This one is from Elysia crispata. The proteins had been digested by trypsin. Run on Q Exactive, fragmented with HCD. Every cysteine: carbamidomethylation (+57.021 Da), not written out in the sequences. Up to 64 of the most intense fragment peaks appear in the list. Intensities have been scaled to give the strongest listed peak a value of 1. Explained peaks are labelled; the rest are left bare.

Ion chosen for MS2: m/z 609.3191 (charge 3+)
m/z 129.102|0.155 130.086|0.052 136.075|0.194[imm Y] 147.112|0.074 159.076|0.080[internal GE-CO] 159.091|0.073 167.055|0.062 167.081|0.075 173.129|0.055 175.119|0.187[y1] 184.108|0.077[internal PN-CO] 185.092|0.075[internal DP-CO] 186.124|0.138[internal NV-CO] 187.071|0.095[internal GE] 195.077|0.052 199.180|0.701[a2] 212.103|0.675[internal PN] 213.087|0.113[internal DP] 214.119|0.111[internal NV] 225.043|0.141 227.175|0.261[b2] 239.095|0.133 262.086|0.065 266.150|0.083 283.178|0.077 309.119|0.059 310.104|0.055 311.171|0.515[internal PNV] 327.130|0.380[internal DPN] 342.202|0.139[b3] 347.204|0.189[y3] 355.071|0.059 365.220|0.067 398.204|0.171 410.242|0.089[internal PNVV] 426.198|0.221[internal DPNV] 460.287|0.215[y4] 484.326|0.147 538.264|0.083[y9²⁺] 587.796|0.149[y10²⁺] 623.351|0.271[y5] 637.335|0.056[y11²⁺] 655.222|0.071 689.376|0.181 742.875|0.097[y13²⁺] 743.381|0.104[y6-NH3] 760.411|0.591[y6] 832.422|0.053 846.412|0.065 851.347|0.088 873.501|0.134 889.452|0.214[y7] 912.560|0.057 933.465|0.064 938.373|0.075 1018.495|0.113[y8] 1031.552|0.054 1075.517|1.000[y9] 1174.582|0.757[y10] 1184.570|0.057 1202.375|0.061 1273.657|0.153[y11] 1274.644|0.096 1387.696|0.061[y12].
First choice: ILDPNVVGEEHYLTAR
How sure: 99%
Lower-ranked matches: none
Modifications: none | Elemental formula: C81H128N22O26 | Precursor error: -0.8 ppm | Share of listed intensity explained: 75% | Bond coverage: 13 of 15 | Source protein: ATP synthase subunit beta (RRG08_040714, A0AAE1BE41) | Residues: 402-417 | Measured neutral mass: 1824.935 Da | Order taken from the database: T14-A15